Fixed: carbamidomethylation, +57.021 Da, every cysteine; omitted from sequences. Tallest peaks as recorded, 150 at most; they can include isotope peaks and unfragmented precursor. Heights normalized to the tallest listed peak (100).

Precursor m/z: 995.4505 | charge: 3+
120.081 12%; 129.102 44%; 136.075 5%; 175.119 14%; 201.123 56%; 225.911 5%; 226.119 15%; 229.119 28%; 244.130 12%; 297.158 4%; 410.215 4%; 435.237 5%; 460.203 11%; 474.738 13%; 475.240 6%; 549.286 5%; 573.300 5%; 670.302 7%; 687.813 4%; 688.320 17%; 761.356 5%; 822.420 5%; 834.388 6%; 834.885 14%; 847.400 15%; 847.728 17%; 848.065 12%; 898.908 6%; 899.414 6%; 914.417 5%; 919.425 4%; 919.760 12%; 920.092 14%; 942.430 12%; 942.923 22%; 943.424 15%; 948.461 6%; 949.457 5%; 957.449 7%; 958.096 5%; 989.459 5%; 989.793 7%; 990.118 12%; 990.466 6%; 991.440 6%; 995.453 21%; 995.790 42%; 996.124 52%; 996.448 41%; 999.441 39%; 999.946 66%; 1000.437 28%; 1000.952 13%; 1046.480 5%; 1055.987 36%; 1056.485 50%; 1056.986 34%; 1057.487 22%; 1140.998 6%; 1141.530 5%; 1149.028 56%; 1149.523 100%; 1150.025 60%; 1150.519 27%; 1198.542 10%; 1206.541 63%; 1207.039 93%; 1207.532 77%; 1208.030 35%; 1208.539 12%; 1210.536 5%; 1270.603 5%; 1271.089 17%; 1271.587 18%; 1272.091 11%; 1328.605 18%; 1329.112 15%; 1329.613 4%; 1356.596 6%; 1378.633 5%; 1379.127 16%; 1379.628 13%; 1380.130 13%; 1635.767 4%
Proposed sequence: DLTDKDWLNSEFFFYDENRNPYR [0.99]
Elemental formula: C136H186N34O43
Monoisotopic mass: 2983.3413 Da
Mass error: -3.9 ppm
Bonds covered: 14 of 22
Peak annotations: immonium F 120.081, immonium Y 136.075, y1 175.119, a2 201.123, b2 229.119, int(DK) 244.130, y6++ 410.215, y3 435.237, int(TDKD) 460.203, y7++ 474.738, y7++ 13C 475.240, y4 549.286, b5 573.300, b6-H2O 670.302, b6 688.320, y12++ 834.388, y13++ 898.908, y13++ 13C 899.414, y21+++ 919.425, y21+++ 13C 919.760, y21+++ 13C2 920.092, y14++ 942.430, y14++ 13C 942.923, y14++ 13C2 943.424, y7 948.461, y7 13C 949.457, parent-H2O+++ 989.459, parent-H2O+++ 13C 989.793, parent-H2O+++ 13C2 990.118, parent+++ 995.453, parent+++ 13C 995.790, parent+++ 13C2 996.124, y15++ 999.441, y15++ 13C 999.946, y8-NH3 1046.480, y16++ 1055.987, y16++ 13C 1056.485, y16++ 13C2 1056.986, y16++ 13C3 1057.487, y17++ 1149.028, y17++ 13C 1149.523, y17++ 13C2 1150.025, y17++ 13C3 1150.519, y18++ 1206.541, y18++ 13C 1207.039, y18++ 13C2 1207.532, y18++ 13C3 1208.030, y19++ 1270.603, y10-NH3 1356.596, y21++ 1378.633

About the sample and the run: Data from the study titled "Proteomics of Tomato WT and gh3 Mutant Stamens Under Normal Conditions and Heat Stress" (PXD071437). The sample is from Solanum lycopersicum. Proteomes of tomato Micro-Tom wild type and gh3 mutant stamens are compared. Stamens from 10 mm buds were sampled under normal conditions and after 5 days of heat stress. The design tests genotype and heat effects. Experimental condition: strain: Micro-Tom; material: stamens from 10 mm floral buds. Proteins were cut into peptides with trypsin. Spectra were acquired on Q Exactive.